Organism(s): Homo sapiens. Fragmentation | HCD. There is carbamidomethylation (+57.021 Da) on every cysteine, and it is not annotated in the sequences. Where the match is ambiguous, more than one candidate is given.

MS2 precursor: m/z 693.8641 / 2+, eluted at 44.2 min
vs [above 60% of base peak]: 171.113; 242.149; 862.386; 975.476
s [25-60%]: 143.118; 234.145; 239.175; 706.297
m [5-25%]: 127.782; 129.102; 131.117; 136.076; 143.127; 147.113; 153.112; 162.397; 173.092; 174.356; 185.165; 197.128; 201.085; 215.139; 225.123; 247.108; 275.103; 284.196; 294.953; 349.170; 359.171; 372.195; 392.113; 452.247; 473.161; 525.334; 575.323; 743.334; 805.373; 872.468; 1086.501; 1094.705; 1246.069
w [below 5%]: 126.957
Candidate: AVLQLGVNNEDSK
Confidence in the match: confident, 99%
Modified residues: none
Chemical formula: C58H99N17O22
Calculated mass: 1385.7151 Da
Error: -1.0 ppm
Protein match: COMM domain-containing protein 10 (COMMD10, Q9Y6G5)
Neutral mass: 1385.714 Da
Stretches of unproven order: A1-V2, N8-E10
Fragment ions: y1-H2O (129.10), a2 (143.12), y1 (147.11), b2 (171.11), y2 (234.15), int(LQ) (242.15), b3 (284.20), y3 (349.17), int(NNED) (473.16), b5 (525.33), y6 (706.30), y7 (805.37), y8 (862.39), y9 (975.48), y10-NH3 (1086.50)